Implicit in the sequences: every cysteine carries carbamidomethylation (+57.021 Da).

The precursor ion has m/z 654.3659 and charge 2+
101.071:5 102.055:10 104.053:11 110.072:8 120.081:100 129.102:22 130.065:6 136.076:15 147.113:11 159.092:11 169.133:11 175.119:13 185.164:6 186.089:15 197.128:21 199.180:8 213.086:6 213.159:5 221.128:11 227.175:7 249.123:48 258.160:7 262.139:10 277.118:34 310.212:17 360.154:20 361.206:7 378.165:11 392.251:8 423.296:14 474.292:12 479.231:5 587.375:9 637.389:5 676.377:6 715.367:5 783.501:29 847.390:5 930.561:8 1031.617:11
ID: FETFPVILVDK, confident
Molecular formula: C64H98N12O17; Monoisotopic mass: 1306.7173 Da; Precursor error: -0.0 ppm; Matched intensity: 78%; Bond coverage: 8 of 10; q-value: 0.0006; Protein's organism: Phaeocystis antarctica; Precursor neutral mass: 1306.717 Da; Peptide ends: one end was not made by the enzyme; Order taken from the database: F1-E2, P5-V6
Ions assigned: immonium E (102.055); immonium F (120.081); y1-H2O (129.102); y1 (147.113); internal PV-CO (169.133); internal VI-CO (185.164); internal PV (197.128); internal IL-CO (199.180); internal VI (213.159); internal IL (227.175); a2 (249.123); y2 (262.139); b2 (277.118); internal PVI (310.212); b3-H2O (360.154); y3 (361.206); b3 (378.165); y7++ (392.251); internal PVIL (423.296); y4 (474.292); y5 (587.375); internal PVILVD (637.389); y7 (783.501); y8 (930.561); y9 (1031.617)

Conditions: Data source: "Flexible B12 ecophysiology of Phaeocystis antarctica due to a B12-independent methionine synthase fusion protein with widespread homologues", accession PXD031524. Material from Phaeocystis antarctica was analysed. The proteins had been digested by trypsin. The experiment used Q Exactive as its mass spectrometer.